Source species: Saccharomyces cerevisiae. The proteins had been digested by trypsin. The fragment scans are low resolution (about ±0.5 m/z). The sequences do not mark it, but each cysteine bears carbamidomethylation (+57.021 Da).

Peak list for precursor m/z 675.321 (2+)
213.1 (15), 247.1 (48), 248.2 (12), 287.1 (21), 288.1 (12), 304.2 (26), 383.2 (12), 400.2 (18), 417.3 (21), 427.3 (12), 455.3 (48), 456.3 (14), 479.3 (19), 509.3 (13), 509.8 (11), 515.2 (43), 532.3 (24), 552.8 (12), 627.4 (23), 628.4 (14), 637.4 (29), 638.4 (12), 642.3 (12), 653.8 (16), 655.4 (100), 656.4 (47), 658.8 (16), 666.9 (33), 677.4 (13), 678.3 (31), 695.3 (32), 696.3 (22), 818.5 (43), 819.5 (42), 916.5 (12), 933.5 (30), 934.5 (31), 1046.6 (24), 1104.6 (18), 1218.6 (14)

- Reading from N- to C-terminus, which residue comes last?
  Asparagine, written N.

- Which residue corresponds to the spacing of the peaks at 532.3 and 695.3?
  Taking the difference yields 163.0, in agreement with tyrosine (Y), residue mass 163.1.

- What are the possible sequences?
  KYYSIYDLGNN
Probability correct: 0.99

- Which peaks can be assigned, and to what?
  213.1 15 unassigned
247.1 48 y2
248.2 12 unassigned
287.1 21 y3-NH3
288.1 12 unassigned
304.2 26 y3
383.2 12 unassigned
400.2 18 y4-NH3
417.3 21 y4
427.3 12 a3
455.3 48 b3
456.3 14 b3 iso1
479.3 19 unassigned
509.3 13 unassigned
509.8 11 unassigned
515.2 43 unassigned
532.3 24 y5
552.8 12 unassigned
627.4 23 a5
628.4 14 unassigned
637.4 29 b5-H2O
638.4 12 unassigned
642.3 12 unassigned
653.8 16 unassigned
655.4 100 b5
656.4 47 b5 iso1
658.8 16 unassigned
666.9 33 unassigned
677.4 13 y6-H2O
678.3 31 y6-NH3
695.3 32 y6
696.3 22 unassigned
818.5 43 b6
819.5 42 unassigned
916.5 12 b7-NH3
933.5 30 b7
934.5 31 unassigned
1046.6 24 b8
1104.6 18 unassigned
1218.6 14 unassigned

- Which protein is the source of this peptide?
  Saccharopepsin (PEP4, P07267), residues 387 to 397.

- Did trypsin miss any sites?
  Yes, 1; the enzyme did not cut after K1.

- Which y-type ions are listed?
  y2, y3, y4, y5 and y6.

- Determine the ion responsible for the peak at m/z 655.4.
  Peak at m/z 655.4, assigned b5: the first 5 residues (KYYSI), charge 1+.